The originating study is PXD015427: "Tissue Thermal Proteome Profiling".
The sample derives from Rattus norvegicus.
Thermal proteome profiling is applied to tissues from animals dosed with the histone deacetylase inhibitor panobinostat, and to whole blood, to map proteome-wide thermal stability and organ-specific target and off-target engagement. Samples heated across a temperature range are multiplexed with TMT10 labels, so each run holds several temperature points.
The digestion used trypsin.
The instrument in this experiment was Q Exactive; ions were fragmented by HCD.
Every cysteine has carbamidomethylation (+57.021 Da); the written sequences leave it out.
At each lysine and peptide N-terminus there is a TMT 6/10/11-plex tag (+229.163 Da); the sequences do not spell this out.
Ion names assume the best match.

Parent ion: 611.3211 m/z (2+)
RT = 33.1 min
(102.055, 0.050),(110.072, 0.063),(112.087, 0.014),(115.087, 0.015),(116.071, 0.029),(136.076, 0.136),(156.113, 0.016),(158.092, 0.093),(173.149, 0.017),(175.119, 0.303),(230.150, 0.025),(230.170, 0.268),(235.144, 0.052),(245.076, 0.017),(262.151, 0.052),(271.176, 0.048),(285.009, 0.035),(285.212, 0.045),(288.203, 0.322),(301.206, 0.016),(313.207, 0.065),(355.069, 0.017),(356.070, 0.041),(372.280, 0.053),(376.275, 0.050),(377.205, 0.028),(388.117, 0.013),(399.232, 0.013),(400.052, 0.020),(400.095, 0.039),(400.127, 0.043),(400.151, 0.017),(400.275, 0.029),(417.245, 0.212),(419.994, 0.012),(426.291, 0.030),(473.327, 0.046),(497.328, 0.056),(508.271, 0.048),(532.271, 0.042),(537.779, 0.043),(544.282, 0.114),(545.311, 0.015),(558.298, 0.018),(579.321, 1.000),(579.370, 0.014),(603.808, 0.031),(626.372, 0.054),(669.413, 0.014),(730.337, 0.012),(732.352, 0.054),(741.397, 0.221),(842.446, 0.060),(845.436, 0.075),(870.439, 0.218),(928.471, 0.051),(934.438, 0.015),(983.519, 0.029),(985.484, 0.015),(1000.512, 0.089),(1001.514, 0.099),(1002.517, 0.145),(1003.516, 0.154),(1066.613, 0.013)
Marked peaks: y1 at 175.119, y2 at 288.203, y3 at 417.245, y4 at 532.271, y6 at 732.352, y7 at 845.436, b1 at 377.205, b6 at 934.438, y1-NH3 at 158.092, y2-NH3 at 271.176, y3-H2O at 399.232, b2-CH4SO at 426.291, b3-CH4SO at 497.328, b4-CH4SO at 626.372, b5-CH4SO at 741.397, b6-CH4SO at 870.439, b7-CH4SO at 983.519, parent-CH4SO 2+ at 579.321, immonium E at 102.055, immonium R-NH3 at 112.087, cleaved tag at 230.170
Rank 1: M(+15.99)LAEDELR (0.99)
Mods: oxidation on M1 | Precursor mass error: +0.2 ppm | Backbone bonds with an ion: 6 of 7 | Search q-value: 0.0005 | Residues whose order the peaks leave open: A3-E4